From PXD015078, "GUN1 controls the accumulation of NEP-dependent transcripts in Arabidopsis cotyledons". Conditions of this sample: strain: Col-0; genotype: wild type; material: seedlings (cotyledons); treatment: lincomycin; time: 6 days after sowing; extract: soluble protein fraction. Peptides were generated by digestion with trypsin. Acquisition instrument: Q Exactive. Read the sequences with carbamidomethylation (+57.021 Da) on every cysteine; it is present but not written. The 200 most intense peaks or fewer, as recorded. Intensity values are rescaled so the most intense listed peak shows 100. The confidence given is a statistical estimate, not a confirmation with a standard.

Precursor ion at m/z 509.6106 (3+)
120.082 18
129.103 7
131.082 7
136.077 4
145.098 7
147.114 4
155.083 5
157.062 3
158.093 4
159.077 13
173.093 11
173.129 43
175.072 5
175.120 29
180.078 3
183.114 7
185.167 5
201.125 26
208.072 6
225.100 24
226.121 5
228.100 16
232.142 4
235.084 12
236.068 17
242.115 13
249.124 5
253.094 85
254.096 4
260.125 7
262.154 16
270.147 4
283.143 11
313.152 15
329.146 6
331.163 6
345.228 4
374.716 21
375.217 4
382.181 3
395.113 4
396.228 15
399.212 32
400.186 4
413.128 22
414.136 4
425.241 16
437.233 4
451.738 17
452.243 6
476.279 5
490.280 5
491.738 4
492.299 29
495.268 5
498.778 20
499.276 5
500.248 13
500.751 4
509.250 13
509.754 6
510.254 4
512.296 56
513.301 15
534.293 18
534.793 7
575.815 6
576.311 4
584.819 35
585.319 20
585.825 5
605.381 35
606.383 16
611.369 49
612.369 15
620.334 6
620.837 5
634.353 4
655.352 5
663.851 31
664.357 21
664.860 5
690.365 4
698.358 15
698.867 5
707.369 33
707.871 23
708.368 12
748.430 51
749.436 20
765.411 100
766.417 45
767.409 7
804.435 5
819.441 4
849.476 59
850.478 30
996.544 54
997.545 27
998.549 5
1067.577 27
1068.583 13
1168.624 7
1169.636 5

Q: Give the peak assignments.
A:
* 175.120 = y1+ +R
* 262.154 = y2+ +S
* 399.212 = y3+ +H
* 512.296 = y4+ +L
* 611.369 = y5+ +V
* 748.430 = y6+ +H
* 374.716 = y6++
* 849.476 = y7+ +T
* 425.241 = y7++
* 996.544 = y8+ +F
* 498.778 = y8++
* 1067.577 = y9+ +A
* 534.293 = y9++
* 1168.624 = y10+ +T
* 584.819 = y10++
* 620.334 = y11++ +A
* 663.851 = y12++ +S
* 707.369 = y13++ +S
* 201.125 = b2+ +IS
* 158.093 = y1-NH3+
* 382.181 = y3-NH3+
* 495.268 = y4-NH3+
* 575.815 = y10-H2O++
* 698.358 = y13-H2O++
* 183.114 = b2-H2O+
* 270.147 = b3-H2O+
* 173.129 = a2+
* 131.082 = int. SA-CO
* 145.098 = int. AT-CO
* 155.083 = int. AT-H2O
* 157.062 = int. SS-H2O
* 159.077 = int. SA
* 173.093 = int. AT
* 175.072 = int. SS
* 225.100 = int. HS
* 242.115 = int. SAT-H2O
* 249.124 = int. FT
* 260.125 = int. SAT
* 331.163 = int. SATA
* 120.082 = immonium F
* 375.217 = y6++ M+1
* 499.276 = y8++ M+1
* 513.301 = y4+ M+1
* 534.793 = y9++ M+1
* 585.319 = y10++ M+1
* 585.825 = y10++ M+2
* 612.369 = y5+ M+1
* 620.837 = y11++ M+1
* 664.357 = y12++ M+1
* 664.860 = y12++ M+2
* 707.871 = y13++ M+1
* 708.368 = y13++ M+2
* 749.436 = y6+ M+1
* 850.478 = y7+ M+1
* 997.545 = y8+ M+1
* 998.549 = y8+ M+2
* 1068.583 = y9+ M+1
* 1169.636 = y10+ M+1

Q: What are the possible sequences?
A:
* ISSATAFTHVLHSR | very strong